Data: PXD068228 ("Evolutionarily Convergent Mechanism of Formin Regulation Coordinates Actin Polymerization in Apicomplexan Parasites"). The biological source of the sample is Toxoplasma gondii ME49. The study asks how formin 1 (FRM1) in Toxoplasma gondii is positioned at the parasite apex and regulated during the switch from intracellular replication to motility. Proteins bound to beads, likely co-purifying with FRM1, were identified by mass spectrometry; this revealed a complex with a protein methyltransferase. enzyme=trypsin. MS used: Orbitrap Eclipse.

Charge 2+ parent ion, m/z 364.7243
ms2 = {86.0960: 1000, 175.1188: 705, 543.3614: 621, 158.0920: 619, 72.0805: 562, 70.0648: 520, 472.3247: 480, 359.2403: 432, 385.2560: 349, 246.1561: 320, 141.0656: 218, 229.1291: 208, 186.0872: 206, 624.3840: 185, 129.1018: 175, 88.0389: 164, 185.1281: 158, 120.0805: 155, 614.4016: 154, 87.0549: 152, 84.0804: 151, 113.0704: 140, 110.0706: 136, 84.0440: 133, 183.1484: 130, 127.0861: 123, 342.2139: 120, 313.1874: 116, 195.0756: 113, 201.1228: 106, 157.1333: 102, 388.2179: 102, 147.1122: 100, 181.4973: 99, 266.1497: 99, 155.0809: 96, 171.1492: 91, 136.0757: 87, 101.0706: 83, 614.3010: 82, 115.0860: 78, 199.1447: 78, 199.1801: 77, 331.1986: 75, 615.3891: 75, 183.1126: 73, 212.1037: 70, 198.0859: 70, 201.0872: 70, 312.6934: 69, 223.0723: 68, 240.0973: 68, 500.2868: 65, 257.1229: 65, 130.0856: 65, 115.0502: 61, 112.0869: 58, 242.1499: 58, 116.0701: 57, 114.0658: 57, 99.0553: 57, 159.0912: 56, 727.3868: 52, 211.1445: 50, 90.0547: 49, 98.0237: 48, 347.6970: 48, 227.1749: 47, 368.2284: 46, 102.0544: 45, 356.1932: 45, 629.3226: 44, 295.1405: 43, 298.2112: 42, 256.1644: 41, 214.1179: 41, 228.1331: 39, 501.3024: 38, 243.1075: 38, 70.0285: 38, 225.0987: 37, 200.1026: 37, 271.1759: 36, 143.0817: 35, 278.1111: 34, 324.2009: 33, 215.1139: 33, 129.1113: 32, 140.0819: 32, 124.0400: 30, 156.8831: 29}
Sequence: NAALLAR
Confidence: 99%
Formula: C31H57N11O9
Precursor error: -0.0 ppm
Intensity explained: 47%
From protein: 26s proteasome subunit p55, putative (TGME49_261210, A0A125YZG9)
Residues: 476-482
Species: Toxoplasma gondii
Order not fixed by the main ion series: none
Ions assigned: 86.10 imm(L/I), 87.05 a1, 112.09 imm(R-NH3), 115.09 internal-AA-CO, 143.08 internal-AA, 157.13 internal-AL-CO, 158.09 a2, 175.12 y1, 185.13 internal-AL, 186.09 b2, 199.18 internal-LL-CO, 227.17 internal-LL, 229.13 a3, 240.10 b3-NH3, 246.16 y2, 256.16 internal-AAL, 257.12 b3, 298.21 internal-ALL, 342.21 y3-NH3, 359.24 y3, 472.32 y4, 543.36 y5, 614.40 y6